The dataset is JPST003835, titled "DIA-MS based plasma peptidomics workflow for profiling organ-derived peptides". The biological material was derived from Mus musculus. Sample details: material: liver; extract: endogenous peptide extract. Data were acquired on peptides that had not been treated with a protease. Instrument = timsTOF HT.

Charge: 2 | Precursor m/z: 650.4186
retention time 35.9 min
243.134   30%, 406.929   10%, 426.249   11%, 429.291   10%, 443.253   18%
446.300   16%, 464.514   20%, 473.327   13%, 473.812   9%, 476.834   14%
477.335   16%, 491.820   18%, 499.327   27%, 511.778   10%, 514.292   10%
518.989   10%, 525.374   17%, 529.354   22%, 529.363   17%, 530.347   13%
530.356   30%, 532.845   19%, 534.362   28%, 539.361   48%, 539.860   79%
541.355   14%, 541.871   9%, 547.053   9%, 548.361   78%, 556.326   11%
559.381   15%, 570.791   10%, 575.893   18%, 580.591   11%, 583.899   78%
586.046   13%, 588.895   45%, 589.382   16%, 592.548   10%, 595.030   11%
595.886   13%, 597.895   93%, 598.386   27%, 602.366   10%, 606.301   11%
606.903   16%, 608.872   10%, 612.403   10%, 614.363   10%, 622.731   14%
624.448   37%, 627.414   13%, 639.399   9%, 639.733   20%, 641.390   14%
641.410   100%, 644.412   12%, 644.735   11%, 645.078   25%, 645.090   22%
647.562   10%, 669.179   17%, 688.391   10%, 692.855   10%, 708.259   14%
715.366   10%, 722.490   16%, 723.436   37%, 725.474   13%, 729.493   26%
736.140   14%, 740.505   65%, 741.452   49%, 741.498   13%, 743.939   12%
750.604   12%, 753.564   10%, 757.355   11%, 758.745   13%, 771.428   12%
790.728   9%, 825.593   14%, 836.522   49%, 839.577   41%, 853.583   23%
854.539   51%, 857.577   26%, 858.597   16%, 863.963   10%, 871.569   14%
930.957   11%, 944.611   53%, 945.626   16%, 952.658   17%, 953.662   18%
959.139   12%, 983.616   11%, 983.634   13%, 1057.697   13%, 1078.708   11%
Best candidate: ELLSKGLIKLVS
Match probability: 0.99
Chemical formula: C60H110N14O17
Calculated monoisotopic mass: 1298.8173 Da
Precursor mass error: +4.1 ppm
Share of listed intensity explained: 40%
Bond coverage: 9 of 11
Protein: Small ribosomal subunit protein eS25 (Rps25, P62852)
Location: 90-101
Order not shown by the fragments: E1-L2, G6-L7
Explained peaks:
y(4) 446.300
y(5) 559.381
y(7) 729.493
y(8) 857.577
y(8)++ 429.291
y(9) 944.611
y(10) 1057.697
y(10)++ 529.354
b(2) 243.134
b(4) 443.253
b(7) 741.452
b(8) 854.539
b(9)++ 491.820
b(10)++ 548.361
b(11)++ 597.895
y(8)-H2O 839.577
b(7)-H2O 723.436
b(8)-H2O 836.522
b(10)-H2O++ 539.361
b(11)-H2O++ 588.895
b(11)-NH3++ 589.382
precursor-H2O++ 641.410